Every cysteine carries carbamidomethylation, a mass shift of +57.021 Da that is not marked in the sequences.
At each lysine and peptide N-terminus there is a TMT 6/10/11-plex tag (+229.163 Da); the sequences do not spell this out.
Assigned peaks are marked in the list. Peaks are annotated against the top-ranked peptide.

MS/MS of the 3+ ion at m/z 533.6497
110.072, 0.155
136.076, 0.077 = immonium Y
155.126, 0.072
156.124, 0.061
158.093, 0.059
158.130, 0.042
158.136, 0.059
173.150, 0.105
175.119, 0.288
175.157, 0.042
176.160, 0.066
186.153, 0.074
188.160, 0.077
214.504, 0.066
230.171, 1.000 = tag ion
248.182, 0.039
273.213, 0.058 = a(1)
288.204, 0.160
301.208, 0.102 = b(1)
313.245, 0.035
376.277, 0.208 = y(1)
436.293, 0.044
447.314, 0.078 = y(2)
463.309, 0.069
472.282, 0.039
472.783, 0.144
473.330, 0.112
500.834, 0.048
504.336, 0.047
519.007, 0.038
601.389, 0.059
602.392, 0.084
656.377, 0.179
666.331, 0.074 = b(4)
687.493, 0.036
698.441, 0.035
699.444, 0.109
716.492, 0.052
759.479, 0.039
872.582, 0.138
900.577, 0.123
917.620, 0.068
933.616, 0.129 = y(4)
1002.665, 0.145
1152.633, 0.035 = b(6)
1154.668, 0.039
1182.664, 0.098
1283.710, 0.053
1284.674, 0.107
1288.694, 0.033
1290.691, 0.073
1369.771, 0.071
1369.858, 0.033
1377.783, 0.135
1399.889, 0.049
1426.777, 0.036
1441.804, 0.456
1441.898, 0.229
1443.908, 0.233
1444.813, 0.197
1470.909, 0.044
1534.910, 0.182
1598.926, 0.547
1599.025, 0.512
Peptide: AYSDKEAK
Reliability: 0.90
Runners-up: n/a
Error: -0.7 ppm | Measured neutral mass: 1597.927 Da | Order taken from the database: Y2-D4, K5-E6

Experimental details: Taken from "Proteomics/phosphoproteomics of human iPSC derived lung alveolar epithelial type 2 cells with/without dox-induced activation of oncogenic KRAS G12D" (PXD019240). This sample is of Homo sapiens origin. Peptides were generated by digestion with trypsin. Tandem mass spectra were obtained on Q Exactive HF-X. Fragment m/z values are singly charged equivalents where a charge could be assigned, and as recorded otherwise.